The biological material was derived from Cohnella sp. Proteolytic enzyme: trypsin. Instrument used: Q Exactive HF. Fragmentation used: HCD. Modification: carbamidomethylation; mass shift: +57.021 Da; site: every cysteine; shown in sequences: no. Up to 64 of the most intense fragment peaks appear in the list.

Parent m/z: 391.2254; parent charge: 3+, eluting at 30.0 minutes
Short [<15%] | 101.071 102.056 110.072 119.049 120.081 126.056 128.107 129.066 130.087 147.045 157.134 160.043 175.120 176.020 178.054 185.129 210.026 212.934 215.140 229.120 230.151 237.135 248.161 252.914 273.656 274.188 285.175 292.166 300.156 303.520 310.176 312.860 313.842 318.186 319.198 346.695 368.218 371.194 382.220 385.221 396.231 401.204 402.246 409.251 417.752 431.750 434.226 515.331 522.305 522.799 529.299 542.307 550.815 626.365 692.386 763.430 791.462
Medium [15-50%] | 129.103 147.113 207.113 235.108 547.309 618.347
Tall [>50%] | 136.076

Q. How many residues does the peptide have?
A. Residue count: 10.

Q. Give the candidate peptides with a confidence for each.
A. AGVRLEHVYK
Chance of being right: 99%
Other possibilities: none

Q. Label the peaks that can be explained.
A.
immonium Y 136.08
y(1)-H2O+ 129.10
y(1)+ 147.11
y(9)++ 550.82
y(2)+ 310.18
b(7)++ 382.22
immonium H 110.07
y(1)-NH3+ 130.09
y(8)++ 522.31
b(7)+ 763.43
b(6)+ 626.37
y(3)+ 409.25
immonium E 102.06
y(4)++ 273.66
b(2)+ 129.07
b(8)++ 431.75
a(2)+ 101.07
p-H2O+++ 385.22
y(9)-NH3++ 542.31
y(2)-H2O+ 292.17

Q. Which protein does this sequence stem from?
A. Sn-glycerol-3-phosphate ABC transporter ATP-binding protein UgpC (ugpC, A0ABT6TPR2, Cohnella hashimotonis), residues 2 to 11.

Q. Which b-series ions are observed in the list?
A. b2, b6, b7 and b8.

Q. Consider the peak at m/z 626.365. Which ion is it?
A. m/z 626.365, ion b(6)+, the first 6 residues (AGVRLE), charge 1+.

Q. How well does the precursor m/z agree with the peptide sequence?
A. Theoretical m/z = 391.2243, thus error = +2.9 ppm.